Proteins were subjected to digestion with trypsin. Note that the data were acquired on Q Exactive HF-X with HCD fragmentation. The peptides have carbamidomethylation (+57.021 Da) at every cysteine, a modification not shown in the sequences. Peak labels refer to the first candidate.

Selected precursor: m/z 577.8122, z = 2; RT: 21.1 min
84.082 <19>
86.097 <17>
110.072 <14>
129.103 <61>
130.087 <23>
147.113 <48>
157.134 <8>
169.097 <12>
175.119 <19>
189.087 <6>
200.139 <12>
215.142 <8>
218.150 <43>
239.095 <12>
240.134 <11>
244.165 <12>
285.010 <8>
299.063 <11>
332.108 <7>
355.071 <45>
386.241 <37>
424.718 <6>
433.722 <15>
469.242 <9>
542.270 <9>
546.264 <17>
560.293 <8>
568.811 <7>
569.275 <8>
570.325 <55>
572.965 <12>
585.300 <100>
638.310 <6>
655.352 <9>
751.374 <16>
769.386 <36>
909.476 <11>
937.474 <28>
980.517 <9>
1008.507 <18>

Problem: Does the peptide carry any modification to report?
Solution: No modification to report.

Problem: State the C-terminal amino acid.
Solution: It is lysine (K).

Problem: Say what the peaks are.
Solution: 585.30 b5+; 129.10 y1-H2O+; 570.33 y6+; 147.11 y1+; 218.15 y2+; 386.24 y4+; 769.39 b7+; 937.47 b9+; 130.09 y1-NH3+; 84.08 K-NH3 immonium; 1008.51 b10+; 86.10 L/I immonium; 751.37 b7-H2O+; 433.72 b8++; 200.14 y2-H2O+; 169.10 internal PA; 909.48 a9+; 240.13 internal PAA; 980.52 a10+; 469.24 b9++; 157.13 a2+; 568.81 prec-H2O++; 424.72 b8-H2O++

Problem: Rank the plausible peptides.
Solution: AIREDPSPAAK
Posterior probability: 99%
Other contenders: none found

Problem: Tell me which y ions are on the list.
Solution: y1, y2, y4 and y6.

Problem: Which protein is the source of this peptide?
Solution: Large ribosomal subunit protein uL18 C-terminal eukaryotes domain-containing protein (Esi_0062_0008, D8LR22), residues 276 to 286.